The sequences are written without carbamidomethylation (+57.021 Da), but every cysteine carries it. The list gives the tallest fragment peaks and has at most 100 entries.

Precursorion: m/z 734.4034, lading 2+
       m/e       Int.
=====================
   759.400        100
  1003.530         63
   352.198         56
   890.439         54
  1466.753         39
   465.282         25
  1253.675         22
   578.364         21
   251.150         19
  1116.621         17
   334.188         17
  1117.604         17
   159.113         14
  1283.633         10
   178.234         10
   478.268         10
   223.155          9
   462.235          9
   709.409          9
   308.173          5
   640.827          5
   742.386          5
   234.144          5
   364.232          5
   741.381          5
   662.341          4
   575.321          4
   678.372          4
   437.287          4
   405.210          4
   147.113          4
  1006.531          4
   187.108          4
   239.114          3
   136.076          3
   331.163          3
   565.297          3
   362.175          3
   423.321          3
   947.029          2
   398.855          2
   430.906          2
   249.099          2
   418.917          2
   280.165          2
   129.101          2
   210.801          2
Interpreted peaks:
147.113,y1
234.144,y2
405.210,y4
462.235,y5
575.321,y6
662.341,y7
759.400,y8
890.439,y9
1003.530,y10
1116.621,y11
1253.675,y12
352.198,b3
465.282,b4
578.364,b5
709.409,b6
129.101,y1-H2O
331.163,y3-NH3
741.381,y8-H2O
742.386,y8-NH3
334.188,b3-H2O
437.287,a4
223.155,internal-HL-CO
239.114,internal-TH
251.150,internal-HL
Rank 1: LTHLLMPSLGGNSK
Probability: 99%
Other candidates: none in contention
Modified residues: none
Formula: C64H110N18O19S
Monoisotopic mass: 1466.7915 Da
Precursor error: +0.5 ppm
Share of listed intensity explained: 75%
Bonds covered: 11 of 13
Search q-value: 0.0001
Observed mass: 1466.792 Da
Order taken from the database: L1-T2, G11-N12

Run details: The study covers Spodoptera frugiperda and Trichoplusia ni. The sample: strain: High Five; material: cells; extract: tryptic peptides, high pH reversed-phase prefractionated; method: MaxQuant Andromeda peak list, HCD FTMS. Digest: trypsin. Where isotope peaks gave a fragment's charge, it was converted to its singly charged m/z.